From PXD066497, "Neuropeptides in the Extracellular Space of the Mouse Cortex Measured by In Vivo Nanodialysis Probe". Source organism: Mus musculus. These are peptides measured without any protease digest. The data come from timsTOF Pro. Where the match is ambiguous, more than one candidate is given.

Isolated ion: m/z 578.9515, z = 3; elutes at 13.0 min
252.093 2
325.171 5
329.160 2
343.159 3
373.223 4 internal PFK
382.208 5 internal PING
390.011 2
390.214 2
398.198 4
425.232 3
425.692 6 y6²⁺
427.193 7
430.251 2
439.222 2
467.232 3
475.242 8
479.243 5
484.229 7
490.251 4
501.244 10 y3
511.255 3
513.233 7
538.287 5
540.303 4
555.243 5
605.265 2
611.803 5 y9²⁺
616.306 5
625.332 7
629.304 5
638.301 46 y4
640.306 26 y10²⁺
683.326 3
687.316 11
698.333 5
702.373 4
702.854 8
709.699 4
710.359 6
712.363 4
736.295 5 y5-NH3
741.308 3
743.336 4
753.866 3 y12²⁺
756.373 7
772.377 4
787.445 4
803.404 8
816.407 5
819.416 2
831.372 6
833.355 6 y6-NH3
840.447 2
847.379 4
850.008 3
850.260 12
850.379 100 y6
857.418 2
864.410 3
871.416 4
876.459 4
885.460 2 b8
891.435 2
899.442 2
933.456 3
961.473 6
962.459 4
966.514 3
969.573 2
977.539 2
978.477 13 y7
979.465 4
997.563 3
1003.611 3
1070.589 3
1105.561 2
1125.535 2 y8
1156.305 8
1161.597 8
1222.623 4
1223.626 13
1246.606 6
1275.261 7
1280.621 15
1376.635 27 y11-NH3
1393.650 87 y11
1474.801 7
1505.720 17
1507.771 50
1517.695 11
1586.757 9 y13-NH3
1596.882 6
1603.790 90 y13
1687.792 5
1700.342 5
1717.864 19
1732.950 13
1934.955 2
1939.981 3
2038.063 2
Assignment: MPINGPFKPDHYRY, probability 99%
Modified residues: none
Chemical formula: C81H115N21O20S
Mass error: -1.2 ppm
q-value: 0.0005
Neutral mass: 1733.833 Da